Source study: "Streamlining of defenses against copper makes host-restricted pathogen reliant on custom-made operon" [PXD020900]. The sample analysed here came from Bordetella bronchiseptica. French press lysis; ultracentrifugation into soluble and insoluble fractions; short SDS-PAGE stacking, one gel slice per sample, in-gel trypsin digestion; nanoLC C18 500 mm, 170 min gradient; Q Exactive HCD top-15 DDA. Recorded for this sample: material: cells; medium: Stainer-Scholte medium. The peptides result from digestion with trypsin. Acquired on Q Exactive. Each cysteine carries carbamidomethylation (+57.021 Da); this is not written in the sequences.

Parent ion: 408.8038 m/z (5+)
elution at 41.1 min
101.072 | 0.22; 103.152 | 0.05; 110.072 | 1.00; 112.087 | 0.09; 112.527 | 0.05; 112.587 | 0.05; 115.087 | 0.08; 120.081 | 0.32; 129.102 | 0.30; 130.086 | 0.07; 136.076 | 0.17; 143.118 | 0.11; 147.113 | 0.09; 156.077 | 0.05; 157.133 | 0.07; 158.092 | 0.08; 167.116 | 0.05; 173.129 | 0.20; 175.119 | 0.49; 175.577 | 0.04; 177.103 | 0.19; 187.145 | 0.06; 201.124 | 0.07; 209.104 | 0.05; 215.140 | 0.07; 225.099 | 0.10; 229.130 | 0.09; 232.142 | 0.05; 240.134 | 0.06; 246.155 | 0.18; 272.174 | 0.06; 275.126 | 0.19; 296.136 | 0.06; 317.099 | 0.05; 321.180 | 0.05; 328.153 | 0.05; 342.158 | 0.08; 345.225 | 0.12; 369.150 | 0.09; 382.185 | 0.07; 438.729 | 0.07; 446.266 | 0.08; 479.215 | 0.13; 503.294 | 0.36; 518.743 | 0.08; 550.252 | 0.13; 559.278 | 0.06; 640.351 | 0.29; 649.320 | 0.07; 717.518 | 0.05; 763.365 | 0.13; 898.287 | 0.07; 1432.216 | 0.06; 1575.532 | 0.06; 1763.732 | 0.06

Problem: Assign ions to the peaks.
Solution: 175.119 = y1 +R; 246.155 = y2 +A; 345.225 = y3 +V; 503.294 = y5 +GT; 640.351 = y6 +H; 518.743 = y10²⁺; 342.158 = b3 +GFH; 479.215 = b4 +H; 550.252 = b5 +A; 649.320 = b6 +V; 763.365 = b7 +N; 382.185 = b7²⁺; 438.729 = b8²⁺ +I; 158.092 = y1-NH3; 229.130 = y2-NH3; 177.103 = a2; 173.129 = int TV-CO; 201.124 = int TV; 209.104 = int HA; 275.126 = int HH; 296.136 = int HGT; 101.072 = Q immonium; 110.072 = H immonium; 112.087 = R-NH3 immonium; 120.081 = F immonium

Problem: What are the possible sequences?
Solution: GFHHAVNIQGSDHHGTVAR
Reliability: 99%
Other candidates: none in contention

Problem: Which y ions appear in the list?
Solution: y1, y2, y3, y5, y6 and y10.

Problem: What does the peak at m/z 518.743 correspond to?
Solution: The peak at m/z 518.743 is assigned to y10²⁺, which represents the last 10 residues (GSDHHGTVAR), charge 2+.